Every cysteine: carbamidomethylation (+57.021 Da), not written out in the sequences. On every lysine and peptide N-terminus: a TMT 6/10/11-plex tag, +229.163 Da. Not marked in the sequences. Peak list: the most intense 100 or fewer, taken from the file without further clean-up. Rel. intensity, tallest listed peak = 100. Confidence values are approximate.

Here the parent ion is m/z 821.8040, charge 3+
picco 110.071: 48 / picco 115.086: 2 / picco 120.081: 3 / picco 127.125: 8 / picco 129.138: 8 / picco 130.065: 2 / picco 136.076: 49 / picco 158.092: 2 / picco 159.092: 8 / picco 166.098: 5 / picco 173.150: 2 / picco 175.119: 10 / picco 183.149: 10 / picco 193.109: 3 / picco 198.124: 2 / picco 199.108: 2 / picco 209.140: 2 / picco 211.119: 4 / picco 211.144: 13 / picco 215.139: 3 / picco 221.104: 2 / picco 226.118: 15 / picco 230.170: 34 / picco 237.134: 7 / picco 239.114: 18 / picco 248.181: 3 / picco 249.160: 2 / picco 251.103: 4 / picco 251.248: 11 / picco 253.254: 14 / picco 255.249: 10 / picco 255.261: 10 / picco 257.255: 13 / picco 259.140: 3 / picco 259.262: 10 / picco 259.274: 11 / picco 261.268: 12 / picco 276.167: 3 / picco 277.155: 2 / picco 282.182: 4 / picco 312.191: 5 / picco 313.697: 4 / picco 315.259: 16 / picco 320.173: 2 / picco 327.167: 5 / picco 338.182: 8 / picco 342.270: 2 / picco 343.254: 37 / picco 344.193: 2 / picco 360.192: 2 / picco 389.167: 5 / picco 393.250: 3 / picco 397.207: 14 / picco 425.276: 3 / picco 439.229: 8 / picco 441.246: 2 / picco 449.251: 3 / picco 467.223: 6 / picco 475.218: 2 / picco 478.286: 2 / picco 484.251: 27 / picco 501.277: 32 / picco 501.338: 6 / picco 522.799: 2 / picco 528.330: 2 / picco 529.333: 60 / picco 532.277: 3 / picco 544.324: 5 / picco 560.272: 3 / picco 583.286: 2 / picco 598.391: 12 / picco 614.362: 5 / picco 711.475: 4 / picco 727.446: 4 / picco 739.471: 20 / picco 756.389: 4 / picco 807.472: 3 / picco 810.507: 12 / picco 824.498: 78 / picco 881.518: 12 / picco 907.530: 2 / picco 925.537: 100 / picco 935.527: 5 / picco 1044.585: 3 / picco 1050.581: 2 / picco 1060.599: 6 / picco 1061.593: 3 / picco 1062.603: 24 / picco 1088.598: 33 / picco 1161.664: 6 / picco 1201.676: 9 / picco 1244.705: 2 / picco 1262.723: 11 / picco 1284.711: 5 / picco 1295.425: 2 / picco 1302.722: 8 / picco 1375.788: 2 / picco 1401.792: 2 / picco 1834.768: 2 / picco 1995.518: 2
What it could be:
1. IWPLADYITVHTPLIPQTR [confident, 99%]
Modifications: only the fixed ones; Molecular formula: C114[13C]4H184N27[15N]O29; Monoisotopic mass: 2462.3889 Da; Precursor mass error: +0.5 ppm; Bonds covered: 15 of 18; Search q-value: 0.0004; Source protein: D-3-phosphoglycerate dehydrogenase (MGAL_10B088434, A0A8B6CAF7); Organism: Mytilus galloprovincialis
Fragment ions: 925.54: b6 | 824.50: y7 | 529.33: b2 | 136.08: imm Y | 110.07: imm H | 343.25: b1 | 230.17: cleaved tag | 1088.60: b7 | 501.28: y4 | 484.25: y4-NH3 | 1062.60: y9 | 739.47: b4 | 239.11: HT internal | 315.26: a1 | 226.12: PQ internal | 397.21: PLAD internal | 211.14: PL internal | 598.39: a3 | 810.51: b5 | 1262.72: y11 | 183.15: PL-CO internal | 175.12: y1 | 1201.68: b8 | 338.18: TVH internal | 127.13: reporter ion | 159.09: imm W | 1302.72: b9 | 129.14: reporter ion | 439.23: TVHT internal | 237.13: VH internal | 1161.66: y10 | 501.34: a2 | 1060.60: a7 | 327.17: PQT internal | 614.36: y5 | 1284.71: b9-H2O | 312.19: TPL internal | 282.18: PLA internal | 727.45: y6 | 211.12: HT-CO internal | 711.48: a4 | 1044.59: y9-H2O | 259.14: y2-NH3 | 425.28: TPLI internal | 449.25: HTPL internal | 807.47: y7-NH3 | 215.14: IT internal | 560.27: PLADY internal | 276.17: y2 | 249.16: YI-CO internal | 158.09: y1-NH3 | 221.10: HT-H2O internal | 198.12: PQ-CO internal | 1244.71: y11-H2O | 277.16: YI internal | 907.53: b6-H2O | 1401.79: b10 | 199.11: TP internal | 522.80: y9-H2O(2+) | 209.14: VH-CO internal | 320.17: TVH-H2O internal

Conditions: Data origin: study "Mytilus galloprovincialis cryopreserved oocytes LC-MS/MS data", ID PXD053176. The sample analysed here came from Mytilus galloprovincialis. Digest: trypsin. What were the spectra measured on? LTQ Orbitrap Elite.